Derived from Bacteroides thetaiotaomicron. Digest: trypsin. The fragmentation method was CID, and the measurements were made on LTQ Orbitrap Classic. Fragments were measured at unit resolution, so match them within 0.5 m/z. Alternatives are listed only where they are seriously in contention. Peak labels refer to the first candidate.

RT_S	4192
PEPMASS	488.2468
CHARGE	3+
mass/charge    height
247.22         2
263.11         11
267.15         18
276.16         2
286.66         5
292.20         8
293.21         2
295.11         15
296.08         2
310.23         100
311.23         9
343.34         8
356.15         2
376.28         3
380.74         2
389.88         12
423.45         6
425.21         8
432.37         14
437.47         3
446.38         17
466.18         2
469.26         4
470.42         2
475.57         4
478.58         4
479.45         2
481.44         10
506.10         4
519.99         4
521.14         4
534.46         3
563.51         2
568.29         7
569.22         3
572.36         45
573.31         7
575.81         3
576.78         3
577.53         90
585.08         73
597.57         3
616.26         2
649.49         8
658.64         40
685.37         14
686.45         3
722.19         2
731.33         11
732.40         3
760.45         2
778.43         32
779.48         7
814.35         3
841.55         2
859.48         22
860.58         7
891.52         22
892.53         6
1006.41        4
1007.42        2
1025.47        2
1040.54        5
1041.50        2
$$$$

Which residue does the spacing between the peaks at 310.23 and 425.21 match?
Peak-to-peak difference 114.98; matches aspartate (D), residue mass 115.03.

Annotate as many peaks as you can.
[(267.15, "a2+"), (286.66, "y4++"), (292.20, "y2-H2O+"), (295.11, "b2+"), (310.23, "y2+"), (343.34, "y5++"), (380.74, "b6-H2O++"), (389.88, "b6++"), (425.21, "y3+"), (446.38, "b7++"), (519.99, "b8++"), (572.36, "y4+"), (573.31, "y4+ iso1"), (577.53, "b9++"), (585.08, "y9++"), (658.64, "y10++"), (685.37, "y5+"), (686.45, "y5+ iso1"), (778.43, "b6+"), (779.48, "b6+ iso1"), (814.35, "y6+"), (891.52, "b7+"), (892.53, "b7+ iso1"), (1040.54, "y8+"), (1041.50, "y8+ iso1")]

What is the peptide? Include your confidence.
1) FFKPEEIFDYK	99%

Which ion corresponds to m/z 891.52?
The signal at m/z 891.52 corresponds to b7+, namely the first 7 residues (FFKPEEI), charge 1+.

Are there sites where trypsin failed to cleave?
It has none.